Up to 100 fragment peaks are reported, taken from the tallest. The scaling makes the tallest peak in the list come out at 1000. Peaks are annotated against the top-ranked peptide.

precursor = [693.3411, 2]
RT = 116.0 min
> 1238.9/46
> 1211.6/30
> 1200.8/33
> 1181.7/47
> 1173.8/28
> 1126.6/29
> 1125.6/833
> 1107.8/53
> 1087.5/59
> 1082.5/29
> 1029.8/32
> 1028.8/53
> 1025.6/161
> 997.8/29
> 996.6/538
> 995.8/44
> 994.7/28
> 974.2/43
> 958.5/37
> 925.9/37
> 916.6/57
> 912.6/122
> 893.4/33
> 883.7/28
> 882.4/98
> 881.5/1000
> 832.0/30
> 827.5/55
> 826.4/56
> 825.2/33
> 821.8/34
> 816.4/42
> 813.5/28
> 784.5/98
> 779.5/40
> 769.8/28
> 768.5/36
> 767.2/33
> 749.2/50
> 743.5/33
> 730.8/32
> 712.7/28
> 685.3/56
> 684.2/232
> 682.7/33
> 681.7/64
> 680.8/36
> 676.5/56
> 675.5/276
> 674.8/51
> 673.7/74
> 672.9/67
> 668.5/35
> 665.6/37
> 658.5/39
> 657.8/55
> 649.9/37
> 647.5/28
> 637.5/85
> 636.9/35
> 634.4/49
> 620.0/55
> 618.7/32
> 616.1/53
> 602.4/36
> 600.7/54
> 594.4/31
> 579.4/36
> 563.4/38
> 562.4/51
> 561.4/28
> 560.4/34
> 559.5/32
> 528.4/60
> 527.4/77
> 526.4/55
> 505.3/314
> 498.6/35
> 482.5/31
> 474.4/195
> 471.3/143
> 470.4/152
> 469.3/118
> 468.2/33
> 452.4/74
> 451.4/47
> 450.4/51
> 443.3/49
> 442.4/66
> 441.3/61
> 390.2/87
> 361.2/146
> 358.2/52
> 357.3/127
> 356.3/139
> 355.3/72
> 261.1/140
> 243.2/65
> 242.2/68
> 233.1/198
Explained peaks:
ion	m/z
y3	361.2
y4	474.4
y5	637.5
y6	784.5
y7	881.5
y8	996.6
y9	1125.6
b2	261.1
b3	390.2
b4	505.3
b5	602.4
b7	912.6
b8	1025.6
b9	1082.5
b10	1211.6
a2	233.1
parent-H2O 2+	684.2
y7 M+1	882.4
y8 M+1	997.8
y9 M+1	1126.6
Suggested sequence: FLEDPFYLGER
Chance of being right: 99%
Other possibilities: none
PTMs: none
Molecular formula: C66H92N14O19
Monoisotopic mass: 1384.6663 Da
Precursor error: +1.0 ppm
Matched intensity: 51%
Bonds covered: 9 of 10
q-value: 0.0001
Observed mass: 1384.668 Da
Residues whose order the peaks leave open: F1-L2

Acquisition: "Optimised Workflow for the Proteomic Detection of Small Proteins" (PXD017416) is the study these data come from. The sample comes from Bacillus subtilis subsp. subtilis str. 168. Sample details: strain: 168 trp+; material: cells; extract: trypsin digest; method: LTQ Orbitrap Elite, CID. Peptides were generated by digestion with trypsin. Fragmentation was carried out by CID. Fragments were measured at unit resolution, so match them within 0.5 m/z.